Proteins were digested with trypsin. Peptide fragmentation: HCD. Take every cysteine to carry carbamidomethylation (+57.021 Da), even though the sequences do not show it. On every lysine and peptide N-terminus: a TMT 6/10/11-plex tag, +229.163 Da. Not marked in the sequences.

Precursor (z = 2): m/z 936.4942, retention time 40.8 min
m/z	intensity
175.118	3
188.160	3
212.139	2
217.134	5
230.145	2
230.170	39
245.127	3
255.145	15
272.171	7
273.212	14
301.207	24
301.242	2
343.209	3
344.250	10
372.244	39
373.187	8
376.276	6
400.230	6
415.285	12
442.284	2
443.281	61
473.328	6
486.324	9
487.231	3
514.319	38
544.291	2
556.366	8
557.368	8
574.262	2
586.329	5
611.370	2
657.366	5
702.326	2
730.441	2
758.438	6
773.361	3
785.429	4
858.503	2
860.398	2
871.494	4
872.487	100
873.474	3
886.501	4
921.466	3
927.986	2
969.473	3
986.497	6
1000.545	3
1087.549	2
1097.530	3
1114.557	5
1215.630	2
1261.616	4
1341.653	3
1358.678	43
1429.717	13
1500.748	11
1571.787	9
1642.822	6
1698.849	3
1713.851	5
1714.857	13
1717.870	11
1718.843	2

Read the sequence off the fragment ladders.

With m/z 936.4942 and charge 2+, the precursor has a neutral mass of 1870.974 Da.

y ladder from the C-terminus, baseline water + proton = 19.018:
y1 175.118: +156.100 = R
y2 272.171: +97.053 = P
y3 343.209: +71.038 = A
y4 400.230: +57.021 = G
y ion 586.329: +186.099 = possibly W, or S + V
y ion 657.366: +71.037 = A
y ion 785.429: +128.063 = Q
y ion 986.497: +201.068 = possibly N + S
y ion 1114.557: +128.060 = Q
y ion 1261.616: +147.059 = F
y ion 1358.678: +97.062 = P
y ion 1429.717: +71.039 = A
y ion 1500.748: +71.031 = A
y ion 1571.787: +71.039 = A
From the last y ion to the intact peptide (MH+): 300.19 = A with the terminal +229.16

The b series goes from the N-terminus, and its starting value is a proton (1.007):
b1 301.207: +300.200 = A with the terminal +229.16
b2 372.244: +71.037 = A
b3 443.281: +71.037 = A
b4 514.319: +71.038 = A
b5 611.370: +97.051 = P
b6 758.438: +147.068 = F
b7 886.501: +128.063 = Q
b8 1000.545: +114.044 = N
b10 1215.630: +215.085 = possibly N + T, or Q + S

Given the precursor mass, the b ion at 1000.545 and the y ion at 785.429 break bonds that are 87.01 apart: S

Reading, N- to C-terminus: AAAAPFQNSQA[186.099]GAPR (unresolved stretches are given as masses).

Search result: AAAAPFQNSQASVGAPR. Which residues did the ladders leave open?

- SV: calculated 186.100, observed 186.099
Whole peptide: calculated 1870.985 Da, measured 1870.974.

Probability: 90%
Fragment annotation:
b3+ 443.281
y13+ 1358.678
intact tag 230.170
b2+ 372.244
b4+ 514.319
b1+ 301.207
y2-NH3+ 255.145
a1+ 273.212
y14+ 1429.717
a3+ 415.285
y15+ 1500.748
a2+ 344.250
y16+ 1571.787
a4+ 486.324
internal-PFQ 373.187
y2+ 272.171
b6+ 758.438
y4+ 400.230
y10+ 986.497
y6+ 586.329
internal-PF-CO 217.134
y11+ 1114.557
y7+ 657.366
b7+ 886.501
y12+ 1261.616
y8+ 785.429
y11-NH3+ 1097.530
y13-NH3+ 1341.653
y1+ 175.118
internal-PFQN 487.231
b8+ 1000.545
y3+ 343.209
y10-NH3+ 969.473
internal-PF 245.127
internal-PFQNS 574.262
p-NH3++ 927.986
a7+ 858.503
b10+ 1215.630
a6+ 730.441
b5+ 611.370